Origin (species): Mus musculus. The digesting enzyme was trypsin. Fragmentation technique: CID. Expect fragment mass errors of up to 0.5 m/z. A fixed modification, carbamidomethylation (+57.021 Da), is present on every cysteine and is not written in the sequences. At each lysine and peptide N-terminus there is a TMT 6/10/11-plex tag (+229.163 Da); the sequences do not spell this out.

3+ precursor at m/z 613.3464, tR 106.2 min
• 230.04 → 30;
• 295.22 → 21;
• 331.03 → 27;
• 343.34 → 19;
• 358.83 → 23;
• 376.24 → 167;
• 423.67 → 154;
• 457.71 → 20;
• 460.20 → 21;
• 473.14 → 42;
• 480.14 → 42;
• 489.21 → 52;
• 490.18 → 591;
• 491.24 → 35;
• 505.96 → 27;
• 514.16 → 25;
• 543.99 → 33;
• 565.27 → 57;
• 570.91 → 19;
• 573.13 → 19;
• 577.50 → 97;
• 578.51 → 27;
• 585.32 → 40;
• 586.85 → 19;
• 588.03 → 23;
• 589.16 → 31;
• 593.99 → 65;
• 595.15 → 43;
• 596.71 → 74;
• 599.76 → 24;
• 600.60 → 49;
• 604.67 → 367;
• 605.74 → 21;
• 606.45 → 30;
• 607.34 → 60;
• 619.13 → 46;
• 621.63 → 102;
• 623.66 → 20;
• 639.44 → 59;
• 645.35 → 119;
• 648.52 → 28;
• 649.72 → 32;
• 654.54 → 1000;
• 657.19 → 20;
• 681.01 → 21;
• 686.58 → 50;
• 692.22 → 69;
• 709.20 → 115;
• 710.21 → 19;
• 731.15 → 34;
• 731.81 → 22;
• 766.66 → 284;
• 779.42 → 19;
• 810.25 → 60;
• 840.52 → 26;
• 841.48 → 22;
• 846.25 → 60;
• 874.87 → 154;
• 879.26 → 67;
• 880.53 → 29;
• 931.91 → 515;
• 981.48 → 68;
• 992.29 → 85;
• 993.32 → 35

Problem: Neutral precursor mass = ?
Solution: Taking the proton mass 1.00728 off the m/z and then multiplying by 3 gives 1837.017 Da.

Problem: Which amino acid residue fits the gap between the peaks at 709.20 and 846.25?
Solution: Observed 137.05, residue mass 137.06, matched to histidine (H).

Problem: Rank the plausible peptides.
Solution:
* IYLPYLHDW(+31.99)K | 90%

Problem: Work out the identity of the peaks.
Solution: 376.24 -> y1, 423.67 -> y4^2, 480.14 -> y5^2, 565.27 -> b7^2, 619.13 -> b3, 709.20 -> y3, 710.21 -> y3 iso1, 731.81 -> b9^2, 846.25 -> y4, 879.26 -> b5, 992.29 -> b6, 993.32 -> b6 iso1

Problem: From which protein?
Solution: Tumor susceptibility gene 101 protein (Tsg101, Q61187), residues 109 to 118.

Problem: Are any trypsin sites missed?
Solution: No missed cleavages.

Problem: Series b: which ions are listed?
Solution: b3, b5, b6, b7 and b9.